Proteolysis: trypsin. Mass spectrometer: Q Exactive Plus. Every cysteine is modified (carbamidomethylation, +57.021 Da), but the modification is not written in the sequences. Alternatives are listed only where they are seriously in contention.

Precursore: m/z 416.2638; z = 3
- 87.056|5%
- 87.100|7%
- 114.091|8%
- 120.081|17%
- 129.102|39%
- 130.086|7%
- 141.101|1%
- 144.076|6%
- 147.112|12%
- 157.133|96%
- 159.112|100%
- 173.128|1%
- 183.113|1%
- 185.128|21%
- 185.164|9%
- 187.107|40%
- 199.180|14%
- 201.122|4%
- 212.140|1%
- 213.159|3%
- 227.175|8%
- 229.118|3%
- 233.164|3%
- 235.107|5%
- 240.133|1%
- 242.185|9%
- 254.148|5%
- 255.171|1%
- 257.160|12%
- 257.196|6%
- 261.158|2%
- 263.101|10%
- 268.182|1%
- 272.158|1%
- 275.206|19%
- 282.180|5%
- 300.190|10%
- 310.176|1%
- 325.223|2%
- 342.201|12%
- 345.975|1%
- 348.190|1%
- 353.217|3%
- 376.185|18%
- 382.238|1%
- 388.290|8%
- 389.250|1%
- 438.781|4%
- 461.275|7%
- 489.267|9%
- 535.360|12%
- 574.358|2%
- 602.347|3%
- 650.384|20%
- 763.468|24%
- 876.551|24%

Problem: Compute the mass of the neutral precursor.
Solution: It is 1245.770 Da, since (m/z − 1.00728) × 3 gives that value.

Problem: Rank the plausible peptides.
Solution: ALSVLLDFLKK (99%)

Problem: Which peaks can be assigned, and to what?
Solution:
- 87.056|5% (unknown)
- 87.100|7% (unknown)
- 114.091|8% (unknown)
- 120.081|17% (imm F)
- 129.102|39% (y1-H2O)
- 130.086|7% (y1-NH3)
- 141.101|1% (unknown)
- 144.076|6% (unknown)
- 147.112|12% (y1)
- 157.133|96% (a2)
- 159.112|100% (internal SV-CO)
- 173.128|1% (internal LS-CO)
- 183.113|1% (internal LS-H2O)
- 185.128|21% (b2)
- 185.164|9% (internal VL-CO)
- 187.107|40% (internal SV)
- 199.180|14% (internal LL-CO)
- 201.122|4% (internal LS)
- 212.140|1% (unknown)
- 213.159|3% (internal VL)
- 227.175|8% (internal LL)
- 229.118|3% (internal LD)
- 233.164|3% (internal FL-CO)
- 235.107|5% (internal DF-CO)
- 240.133|1% (unknown)
- 242.185|9% (internal LK)
- 254.148|5% (b3-H2O)
- 255.171|1% (unknown)
- 257.160|12% (unknown)
- 257.196|6% (y2-H2O)
- 261.158|2% (internal FL)
- 263.101|10% (internal DF)
- 268.182|1% (y4(2+))
- 272.158|1% (b3)
- 275.206|19% (y2)
- 282.180|5% (internal LSV-H2O)
- 300.190|10% (internal LSV)
- 310.176|1% (unknown)
- 325.223|2% (unknown)
- 342.201|12% (internal LLD)
- 345.975|1% (unknown)
- 348.190|1% (unknown)
- 353.217|3% (b4-H2O)
- 376.185|18% (internal LDF)
- 382.238|1% (y6(2+))
- 388.290|8% (y3)
- 389.250|1% (internal FLK)
- 438.781|4% (y7(2+))
- 461.275|7% (unknown)
- 489.267|9% (internal LLDF)
- 535.360|12% (y4)
- 574.358|2% (unknown)
- 602.347|3% (unknown)
- 650.384|20% (y5)
- 763.468|24% (y6)
- 876.551|24% (y7)